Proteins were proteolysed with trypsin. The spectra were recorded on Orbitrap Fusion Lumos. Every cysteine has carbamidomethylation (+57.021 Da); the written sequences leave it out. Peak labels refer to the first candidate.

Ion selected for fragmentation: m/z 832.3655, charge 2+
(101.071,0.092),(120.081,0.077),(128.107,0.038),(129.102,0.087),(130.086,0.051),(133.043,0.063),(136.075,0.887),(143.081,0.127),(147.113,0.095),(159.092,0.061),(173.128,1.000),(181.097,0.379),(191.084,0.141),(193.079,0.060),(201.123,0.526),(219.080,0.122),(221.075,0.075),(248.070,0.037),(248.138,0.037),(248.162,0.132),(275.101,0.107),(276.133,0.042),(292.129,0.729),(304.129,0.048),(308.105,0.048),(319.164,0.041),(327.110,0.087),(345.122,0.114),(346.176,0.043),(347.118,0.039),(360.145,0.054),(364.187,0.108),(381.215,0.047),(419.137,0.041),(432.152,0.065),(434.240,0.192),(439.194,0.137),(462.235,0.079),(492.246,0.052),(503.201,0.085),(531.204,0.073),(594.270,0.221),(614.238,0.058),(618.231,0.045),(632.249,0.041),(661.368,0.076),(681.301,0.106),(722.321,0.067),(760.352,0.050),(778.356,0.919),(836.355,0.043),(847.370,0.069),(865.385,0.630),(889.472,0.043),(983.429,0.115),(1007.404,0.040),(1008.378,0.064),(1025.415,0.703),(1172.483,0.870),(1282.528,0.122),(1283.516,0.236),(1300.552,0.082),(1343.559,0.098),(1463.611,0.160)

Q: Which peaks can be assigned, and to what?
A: 173.128: a2; 778.356: y6; 136.075: Imm-Y; 1172.483: y9; 292.129: internal YQ; 1025.415: y8; 865.385: y7; 201.123: b2; 1283.516: y10-NH3; 594.270: y4; 434.240: y3; 1463.611: y11; 439.194: internal YQF; 248.162: y2; 1282.528: y10-H2O; 983.429: b8; 345.122: internal CSP; 364.187: b3; 681.301: y5; 147.113: y1; 101.071: Imm-Q; 129.102: y1-H2O; 327.110: internal CSP-H2O; 1300.552: y10; 120.081: Imm-F; 531.204: internal PSCW; 847.370: y7-H2O; 432.152: internal CSPS; 133.043: Imm-C(cam); 159.092: Imm-W; 492.246: b4; 130.086: y1-NH3; 760.352: y6-H2O; 308.105: internal FC; 346.176: b3-H2O; 276.133: internal QF; 632.249: internal PSCWT; 1007.404: y8-H2O; 347.118: internal CW; 248.138: internal QF-CO; 248.070: internal CS

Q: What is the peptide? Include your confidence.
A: TVYQFCSPSCWTK
Confidence: very strong

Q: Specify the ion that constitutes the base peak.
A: m/z 173.128 is a2: the first 2 residues (TV), charge 1+, minus CO.